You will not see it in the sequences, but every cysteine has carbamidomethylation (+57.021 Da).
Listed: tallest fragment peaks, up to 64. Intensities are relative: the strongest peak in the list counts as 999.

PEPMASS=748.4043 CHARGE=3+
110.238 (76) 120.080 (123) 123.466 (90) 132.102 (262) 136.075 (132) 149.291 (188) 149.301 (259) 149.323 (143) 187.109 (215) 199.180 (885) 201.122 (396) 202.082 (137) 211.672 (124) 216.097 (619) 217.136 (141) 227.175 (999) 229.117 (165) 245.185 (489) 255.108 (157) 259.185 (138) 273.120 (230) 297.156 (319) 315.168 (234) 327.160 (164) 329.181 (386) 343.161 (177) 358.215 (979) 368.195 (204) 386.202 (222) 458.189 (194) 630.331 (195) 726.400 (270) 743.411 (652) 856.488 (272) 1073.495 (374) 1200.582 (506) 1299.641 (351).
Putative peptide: IIMLGSQIDDNVANSIVSQLL (prob. 0.90)
Monoisotopic mass: 2242.1879 Da | Mass error: +1.4 ppm | Matched intensity: 73% | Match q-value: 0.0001 | Source protein: ATP-dependent Clp protease proteolytic subunit (clpP, P63785) | Residues: 29-49 | Protein's organism: Staphylococcus aureus | Precursor neutral mass: 2242.191 Da | Termini: one end was not made by the enzyme
Explained peaks: {"132.10": "y1", "245.19": "y2", "227.18": "b2", "358.22": "b3", "743.41": "b7", "856.49": "b8", "1200.58": "b11", "199.18": "a2", "187.11": "int VS", "201.12": "int SI", "202.08": "int NS", "216.10": "int SQ", "229.12": "int ID", "255.11": "int GSQ-H2O", "273.12": "int GSQ", "297.16": "int NSI-H2O", "315.17": "int NSI", "329.18": "int SQI", "386.20": "int LGSQ", "458.19": "int IDDN"}

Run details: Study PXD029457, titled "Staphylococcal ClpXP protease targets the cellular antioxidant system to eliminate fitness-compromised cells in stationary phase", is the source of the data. The sample analysed here came from Staphylococcus aureus. The peptides come from proteins digested with trypsin. Instrument for these spectra: Orbitrap Fusion Lumos.